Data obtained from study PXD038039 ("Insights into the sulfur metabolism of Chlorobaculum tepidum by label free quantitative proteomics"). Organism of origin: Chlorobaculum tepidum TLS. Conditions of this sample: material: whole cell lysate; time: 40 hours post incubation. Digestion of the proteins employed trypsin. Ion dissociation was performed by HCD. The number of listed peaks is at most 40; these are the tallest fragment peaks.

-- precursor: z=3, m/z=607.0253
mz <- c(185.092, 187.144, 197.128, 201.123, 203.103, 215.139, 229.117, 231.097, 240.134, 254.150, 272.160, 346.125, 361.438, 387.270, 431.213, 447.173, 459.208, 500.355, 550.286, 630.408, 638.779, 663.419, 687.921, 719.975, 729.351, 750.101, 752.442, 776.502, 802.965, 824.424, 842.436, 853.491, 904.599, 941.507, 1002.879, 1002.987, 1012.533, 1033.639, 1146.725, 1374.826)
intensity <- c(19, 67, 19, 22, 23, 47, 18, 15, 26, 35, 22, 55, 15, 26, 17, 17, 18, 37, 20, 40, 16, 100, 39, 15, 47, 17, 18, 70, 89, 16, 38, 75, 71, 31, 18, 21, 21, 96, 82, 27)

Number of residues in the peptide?
It has 15 residues.

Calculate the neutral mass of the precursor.
Neutral mass = 3 × (m/z − 1.00728) = 1818.054 Da.

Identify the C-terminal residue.
Arginine, i.e. R.

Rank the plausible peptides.
LTTEDILEKIYLVLR
Match confidence: firm

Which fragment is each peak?
185.092 -> internal TT-H2O, 187.144 -> a2+, 197.128 -> b2-H2O+, 201.123 -> internal DI-CO, 203.103 -> internal TT, 215.139 -> b2+, 229.117 -> internal DI, 231.097 -> internal TE, 346.125 -> internal TED, 387.270 -> y3+, 447.173 -> internal TTED, 459.208 -> internal TEDI, 500.355 -> y4+, 630.408 -> y10++, 663.419 -> y5+, 687.921 -> y11++, 752.442 -> y12++, 776.502 -> y6+, 802.965 -> y13++, 853.491 -> y14++, 904.599 -> y7+, 1033.639 -> y8+, 1146.725 -> y9+, 1374.826 -> y11+